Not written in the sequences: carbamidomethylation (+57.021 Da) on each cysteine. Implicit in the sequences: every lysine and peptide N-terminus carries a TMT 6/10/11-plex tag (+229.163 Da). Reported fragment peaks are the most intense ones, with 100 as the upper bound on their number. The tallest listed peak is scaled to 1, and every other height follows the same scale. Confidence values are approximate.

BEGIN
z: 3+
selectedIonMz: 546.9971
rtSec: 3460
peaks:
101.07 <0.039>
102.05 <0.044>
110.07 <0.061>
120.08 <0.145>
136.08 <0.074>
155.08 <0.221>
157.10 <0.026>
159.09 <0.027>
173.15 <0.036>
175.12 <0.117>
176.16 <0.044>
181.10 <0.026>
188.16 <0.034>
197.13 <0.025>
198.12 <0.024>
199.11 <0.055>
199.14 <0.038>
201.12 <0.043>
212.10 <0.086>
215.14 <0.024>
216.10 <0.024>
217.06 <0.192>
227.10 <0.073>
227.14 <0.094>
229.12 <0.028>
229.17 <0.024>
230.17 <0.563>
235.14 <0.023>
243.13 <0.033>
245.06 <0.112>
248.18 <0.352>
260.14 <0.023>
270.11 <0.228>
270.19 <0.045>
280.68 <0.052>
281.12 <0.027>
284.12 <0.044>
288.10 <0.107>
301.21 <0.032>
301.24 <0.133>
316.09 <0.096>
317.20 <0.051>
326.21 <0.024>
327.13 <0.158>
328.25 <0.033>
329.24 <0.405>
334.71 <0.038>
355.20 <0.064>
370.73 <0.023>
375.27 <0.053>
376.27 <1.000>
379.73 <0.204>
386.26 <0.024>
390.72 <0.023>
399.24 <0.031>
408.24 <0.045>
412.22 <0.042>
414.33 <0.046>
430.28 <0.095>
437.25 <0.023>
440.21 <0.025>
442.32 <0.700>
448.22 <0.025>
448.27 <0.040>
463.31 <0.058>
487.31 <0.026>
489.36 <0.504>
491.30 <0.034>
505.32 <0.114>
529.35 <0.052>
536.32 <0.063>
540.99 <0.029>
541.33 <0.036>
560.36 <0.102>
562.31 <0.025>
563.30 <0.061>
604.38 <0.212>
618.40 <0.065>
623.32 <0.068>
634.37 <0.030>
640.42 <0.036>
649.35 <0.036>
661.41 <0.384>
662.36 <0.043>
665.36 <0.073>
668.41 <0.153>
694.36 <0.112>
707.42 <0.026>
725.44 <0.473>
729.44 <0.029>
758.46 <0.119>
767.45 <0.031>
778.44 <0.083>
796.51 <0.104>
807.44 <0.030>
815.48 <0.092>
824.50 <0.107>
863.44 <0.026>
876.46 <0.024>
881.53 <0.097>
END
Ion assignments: E immonium = 102.05; int. GP = 155.08; int. GV = 157.10; int. PE-CO = 199.11; int. DI-CO = 201.12; int. GPG = 212.10; int. PE = 227.10; int. DI = 229.12; cleaved tag = 230.17; int. PGD = 270.11; int. PEG = 284.12; a1 = 301.24; int. GPGD = 327.13; b1 = 329.24; y5-H2O++ = 370.73; y1 = 376.27; y5++ = 379.73; y6-H2O++ = 399.24; y6++ = 408.24; a2 = 414.33; int. PEGVG = 440.21; b2 = 442.32; y2 = 489.36; precursor-H2O+++ = 540.99; precursor-H2O+++ 13C = 541.33; y3 = 604.38; a4 = 640.42; y4 = 661.41; b4 = 668.41; b5-H2O = 707.42; b5 = 725.44; y5 = 758.46; a6 = 796.51; y6 = 815.48; b6 = 824.50; b7 = 881.53
Suggested sequence: VLPEGVGPGDIK (0.99)
Modifications: only the fixed ones; Monoisotopic mass: 1637.9758 Da; Precursor error: -3.9 ppm; Intensity explained: 64%; Bonds covered: 10 of 11; Protein's organism: Mus musculus

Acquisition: The origin of the sample is Mus musculus. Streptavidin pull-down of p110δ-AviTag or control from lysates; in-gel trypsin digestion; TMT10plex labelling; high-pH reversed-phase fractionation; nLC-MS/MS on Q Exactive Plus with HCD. Recorded for this sample: material: CD4+ T cell blasts; extract: streptavidin affinity purification; mixed: p110δ-AviTag vs control pull-down, unstimulated vs TCR-stimulated. The digest was prepared with trypsin. Run on Q Exactive Plus, fragmented with HCD.